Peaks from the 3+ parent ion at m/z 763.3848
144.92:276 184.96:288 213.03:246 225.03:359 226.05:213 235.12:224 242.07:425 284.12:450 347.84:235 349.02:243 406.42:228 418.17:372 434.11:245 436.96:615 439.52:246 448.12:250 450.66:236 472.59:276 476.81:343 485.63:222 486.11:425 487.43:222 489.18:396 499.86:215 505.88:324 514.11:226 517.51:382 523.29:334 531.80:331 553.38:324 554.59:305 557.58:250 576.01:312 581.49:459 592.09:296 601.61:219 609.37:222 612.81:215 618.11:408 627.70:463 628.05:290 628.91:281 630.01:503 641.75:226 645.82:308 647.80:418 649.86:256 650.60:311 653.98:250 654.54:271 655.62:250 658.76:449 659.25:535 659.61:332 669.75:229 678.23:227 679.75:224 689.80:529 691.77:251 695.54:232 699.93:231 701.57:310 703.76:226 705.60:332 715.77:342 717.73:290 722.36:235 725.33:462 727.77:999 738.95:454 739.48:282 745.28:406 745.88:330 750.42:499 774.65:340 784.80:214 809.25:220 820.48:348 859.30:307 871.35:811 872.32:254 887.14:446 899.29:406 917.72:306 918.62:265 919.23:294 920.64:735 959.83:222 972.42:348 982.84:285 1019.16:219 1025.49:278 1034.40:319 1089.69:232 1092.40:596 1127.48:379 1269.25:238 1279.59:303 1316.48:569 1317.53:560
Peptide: AGLQGLDM[Oxidation]GIPQGYPDYVLHK
How sure: 99%
Modifications: oxidation on M8 | Formula: C103H158N26O31S | Error: +0.8 ppm | Backbone bonds with an ion: 8 of 20 | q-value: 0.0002 | Neutral mass: 2287.133 Da | Stretches of unproven order: A1-L3, G5-G9, P11-G13, P15-D16, Y17-L19, H20-K21
Labelled peaks:
242.07 → b3
284.12 → y2
439.52 → y11^3+
627.70 → b13^2+
649.86 → y11-H2O^2+
658.76 → y11^2+
659.25 → y5
715.77 → y12^2+
859.30 → b9
871.35 → y7
872.32 → y7 M+1
959.83 → y17^2+
972.42 → b10
1034.40 → y8
1316.48 → y11
1317.53 → y11 M+1

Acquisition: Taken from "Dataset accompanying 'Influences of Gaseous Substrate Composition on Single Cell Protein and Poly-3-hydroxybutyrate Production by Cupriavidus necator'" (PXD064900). Sample from Cupriavidus necator H16. Sample conditions: strain: H16 (ATCC 17699); material: cell pellet; medium: defined minimal medium DSM 55 modified. The peptides result from digestion with trypsin. Instrument: Orbitrap Fusion Lumos. The fragment scans are low resolution (about ±0.5 m/z).